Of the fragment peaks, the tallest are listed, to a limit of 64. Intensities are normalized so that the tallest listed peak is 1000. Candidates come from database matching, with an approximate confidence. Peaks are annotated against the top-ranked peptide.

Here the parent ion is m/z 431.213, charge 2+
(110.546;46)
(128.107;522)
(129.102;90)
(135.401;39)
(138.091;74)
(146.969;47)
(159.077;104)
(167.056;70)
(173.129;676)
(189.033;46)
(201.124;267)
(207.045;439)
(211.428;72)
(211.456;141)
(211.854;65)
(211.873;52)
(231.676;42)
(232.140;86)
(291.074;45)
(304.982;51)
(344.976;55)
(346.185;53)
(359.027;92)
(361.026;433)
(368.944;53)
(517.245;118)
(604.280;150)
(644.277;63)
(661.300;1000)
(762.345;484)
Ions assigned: [(232.140, "y2 +GR"), (346.185, "y3 +N"), (517.245, "y5 +GN"), (604.280, "y6 +S"), (661.300, "y7 +G"), (762.345, "y8 +T"), (201.124, "b2 +VT"), (644.277, "y7-NH3"), (173.129, "a2"), (159.077, "int(TG)")]
Peptide matches:
  VTGSGNNGR	0.99
Modified residues: none | Formula: C32H56N14O14 | Share of listed intensity explained: 55% | Bond coverage: 6 of 8 | Protein's organism: Bacillus subtilis | Precursor neutral mass: 860.411 Da

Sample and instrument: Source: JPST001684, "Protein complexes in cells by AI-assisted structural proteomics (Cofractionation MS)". The sample analysed here came from Bacillus subtilis subsp. subtilis str. 168. Sample conditions: strain: 168. Cleavage enzyme: trypsin. The instrument used was Q Exactive.